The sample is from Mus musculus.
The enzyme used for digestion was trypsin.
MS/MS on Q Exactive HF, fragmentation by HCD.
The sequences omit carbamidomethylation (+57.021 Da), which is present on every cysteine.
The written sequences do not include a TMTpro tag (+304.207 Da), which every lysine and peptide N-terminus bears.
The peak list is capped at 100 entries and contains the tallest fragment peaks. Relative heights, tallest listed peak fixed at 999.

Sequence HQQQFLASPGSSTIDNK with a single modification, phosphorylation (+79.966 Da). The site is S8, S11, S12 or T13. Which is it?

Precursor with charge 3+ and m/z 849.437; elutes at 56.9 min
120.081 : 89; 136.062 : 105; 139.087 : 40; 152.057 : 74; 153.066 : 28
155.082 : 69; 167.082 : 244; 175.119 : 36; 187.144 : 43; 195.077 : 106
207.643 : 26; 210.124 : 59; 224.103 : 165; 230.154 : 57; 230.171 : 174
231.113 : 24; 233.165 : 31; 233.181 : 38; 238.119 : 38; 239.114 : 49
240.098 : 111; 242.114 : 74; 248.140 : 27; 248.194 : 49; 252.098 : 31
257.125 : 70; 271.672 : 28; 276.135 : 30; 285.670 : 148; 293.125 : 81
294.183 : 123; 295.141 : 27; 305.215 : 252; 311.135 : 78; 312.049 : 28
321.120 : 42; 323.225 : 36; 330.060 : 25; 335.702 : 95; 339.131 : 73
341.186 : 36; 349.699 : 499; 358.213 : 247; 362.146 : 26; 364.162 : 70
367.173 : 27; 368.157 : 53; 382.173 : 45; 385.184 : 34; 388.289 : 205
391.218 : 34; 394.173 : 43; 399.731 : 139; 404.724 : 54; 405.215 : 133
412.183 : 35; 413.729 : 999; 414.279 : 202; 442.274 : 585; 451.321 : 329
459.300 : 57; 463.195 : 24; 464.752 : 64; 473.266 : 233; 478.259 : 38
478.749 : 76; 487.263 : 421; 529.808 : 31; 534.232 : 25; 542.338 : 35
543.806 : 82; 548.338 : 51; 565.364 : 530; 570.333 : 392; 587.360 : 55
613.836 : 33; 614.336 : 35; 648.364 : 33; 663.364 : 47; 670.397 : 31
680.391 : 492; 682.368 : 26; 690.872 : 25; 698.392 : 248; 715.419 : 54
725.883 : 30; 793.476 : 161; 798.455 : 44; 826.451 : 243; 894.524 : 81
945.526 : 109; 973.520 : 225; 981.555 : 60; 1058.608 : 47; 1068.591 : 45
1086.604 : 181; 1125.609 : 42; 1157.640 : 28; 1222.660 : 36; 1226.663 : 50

The modified site is S8, giving HQQQFLAS[Phospho]PGSSTIDNK. Putting the modification on S8 matches y8 at 1125.609 and y9 at 1222.660; putting it on S11 does not. The signal assigned to y6 at 981.555, y8 at 1125.609 and y9 at 1222.660 is compatible with S8 and not with S12. On the basis of y5 at 894.524, y6 at 981.555 and y8 at 1125.609, the site that fits is S8, not T13.

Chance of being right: 99%
Peak identities: 451.321 (y1); 565.364 (y2); 680.391 (y3); 793.476 (y4); 894.524 (y5); 981.555 (y6); 1068.591 (y7); 1125.609 (y8); 1222.660 (y9); 442.274 (b1); 570.333 (b2); 285.670 (b2(2+)); 698.392 (b3); 349.699 (b3(2+)); 826.451 (b4); 413.729 (b4(2+)); 973.520 (b5); 487.263 (b5(2+)); 1086.604 (b6); 543.806 (b6(2+)); 1157.640 (b7); 548.338 (y2-17); 663.364 (y3-17); 341.186 (b3-17(2+)); 404.724 (b4-18(2+)); 405.215 (b4-17(2+)); 478.259 (b5-18(2+)); 478.749 (b5-17(2+)); 1226.663 (b8-98); 613.836 (b8-98(2+)); 690.872 (b10-98(2+)); 414.279 (a1); 542.338 (a2); 670.397 (a3); 798.455 (a4); 945.526 (a5); 1058.608 (a6); 155.082 (PG internal); 224.103 (PGS-18 internal); 242.114 (PGS internal); 248.140 (QF-28 internal); 257.125 (QQ internal); 276.135 (QF internal); 385.184 (QQQ internal); 120.081 (imm. F); 305.215 (tag ion); 614.336 (b8-98(2+) iso1)